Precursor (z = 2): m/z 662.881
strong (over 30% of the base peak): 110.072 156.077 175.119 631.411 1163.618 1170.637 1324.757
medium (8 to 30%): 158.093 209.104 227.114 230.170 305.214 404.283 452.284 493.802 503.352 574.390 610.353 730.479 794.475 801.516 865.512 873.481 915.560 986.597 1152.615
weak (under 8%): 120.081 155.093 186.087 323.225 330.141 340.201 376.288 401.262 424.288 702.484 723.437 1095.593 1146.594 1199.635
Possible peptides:
1. [+304.2071]-FASIAAIGDR [99%]
Modifications: a TMTpro tag on the N-terminus; Molecular formula: C53[13C]7H98N14[15N]2O17; Monoisotopic mass: 1323.7471 Da; Intensity explained: 25%; Bonds covered: 6 of 9; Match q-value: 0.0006
Annotation: 120.081 -> imm(F); 158.093 -> y1-NH3; 175.119 -> y1; 305.214 -> whole tag; 330.141 -> y3-NH3; 424.288 -> a1; 452.284 -> b1; 610.353 -> b3; 723.437 -> b4; 794.475 -> b5; 865.512 -> b6; 873.481 -> y9; 1324.757 -> p

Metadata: Source species: Homo sapiens. The proteins had been digested by trypsin. The measurements were made on Q Exactive HF-X. The software merged each recognised isotope cluster into one peak at charge 1.